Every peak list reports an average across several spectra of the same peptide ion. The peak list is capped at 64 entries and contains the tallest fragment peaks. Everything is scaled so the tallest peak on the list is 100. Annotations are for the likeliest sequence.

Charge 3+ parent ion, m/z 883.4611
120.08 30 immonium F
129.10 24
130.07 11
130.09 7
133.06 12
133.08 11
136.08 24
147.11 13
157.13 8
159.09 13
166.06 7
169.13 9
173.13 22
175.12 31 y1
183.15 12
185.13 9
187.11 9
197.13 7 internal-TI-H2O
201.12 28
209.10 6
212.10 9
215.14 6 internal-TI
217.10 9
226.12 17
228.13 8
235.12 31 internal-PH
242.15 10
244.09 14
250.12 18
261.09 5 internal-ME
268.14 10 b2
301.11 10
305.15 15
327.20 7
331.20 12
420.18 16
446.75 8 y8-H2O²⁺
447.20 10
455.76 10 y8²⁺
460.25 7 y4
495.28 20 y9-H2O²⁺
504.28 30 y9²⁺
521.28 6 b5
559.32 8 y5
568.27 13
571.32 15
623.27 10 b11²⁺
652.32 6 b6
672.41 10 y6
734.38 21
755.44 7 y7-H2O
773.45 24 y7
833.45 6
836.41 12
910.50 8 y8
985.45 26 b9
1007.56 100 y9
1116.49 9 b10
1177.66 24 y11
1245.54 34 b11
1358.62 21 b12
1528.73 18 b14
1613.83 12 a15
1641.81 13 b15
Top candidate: E(pyro)RPGVMFADMELIGIPHTIVLGDR, 0.99
Protein match: Proline--tRNA ligase (proS, P16659); Location: 514-537; Taxon: Escherichia coli

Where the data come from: This one is from Escherichia coli. Which fragmentation method? HCD.